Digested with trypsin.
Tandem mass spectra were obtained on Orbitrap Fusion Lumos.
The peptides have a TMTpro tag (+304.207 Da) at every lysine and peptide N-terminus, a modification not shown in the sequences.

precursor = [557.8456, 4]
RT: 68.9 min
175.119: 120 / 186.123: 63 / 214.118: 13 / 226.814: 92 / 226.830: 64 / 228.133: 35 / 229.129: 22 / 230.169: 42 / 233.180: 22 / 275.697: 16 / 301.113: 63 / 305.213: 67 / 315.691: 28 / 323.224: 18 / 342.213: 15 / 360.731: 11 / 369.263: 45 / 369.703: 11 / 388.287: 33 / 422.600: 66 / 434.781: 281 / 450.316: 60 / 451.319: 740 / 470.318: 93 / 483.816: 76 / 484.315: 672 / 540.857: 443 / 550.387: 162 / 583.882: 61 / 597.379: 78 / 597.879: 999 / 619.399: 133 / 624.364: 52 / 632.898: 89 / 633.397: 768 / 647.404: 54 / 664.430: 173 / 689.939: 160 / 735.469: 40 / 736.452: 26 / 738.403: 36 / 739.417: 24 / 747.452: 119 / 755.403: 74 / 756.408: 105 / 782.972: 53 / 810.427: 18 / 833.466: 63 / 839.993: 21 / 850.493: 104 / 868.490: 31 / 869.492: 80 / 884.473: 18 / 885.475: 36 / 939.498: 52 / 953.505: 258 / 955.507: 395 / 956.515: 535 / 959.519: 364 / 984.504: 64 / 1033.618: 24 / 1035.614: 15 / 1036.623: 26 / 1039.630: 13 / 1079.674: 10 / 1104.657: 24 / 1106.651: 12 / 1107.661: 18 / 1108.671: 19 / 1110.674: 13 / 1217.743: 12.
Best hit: KMVINALN[Deamidated]ANVK - confident, 98%
Modified residues: deamidation on N8
Molecular formula: C81[13C]21H177N19[15N]6O26S
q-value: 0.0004
Stretches of unproven order: none
What each peak is:
| m/z | ion |
|---|---|
| 186.12 | internal NV-CO |
| 214.12 | internal NV |
| 228.13 | internal IN |
| 275.70 | y2 2+ |
| 301.11 | internal N[Deamidated]AN |
| 305.21 | tag ion |
| 369.26 | b1 2+ |
| 434.78 | b2 2+ |
| 451.32 | y1 |
| 484.32 | b3 2+ |
| 540.86 | b4 2+ |
| 550.39 | y2 |
| 597.88 | b5 2+ |
| 633.40 | b6 2+ |
| 647.40 | y3-NH3 |
| 664.43 | y3 |
| 689.94 | b7 2+ |
| 735.47 | y4 |
| 747.45 | b8 2+ |
| 782.97 | b9 2+ |
| 833.47 | y5-NH3 |
| 839.99 | b10 2+ |
| 850.49 | y5 |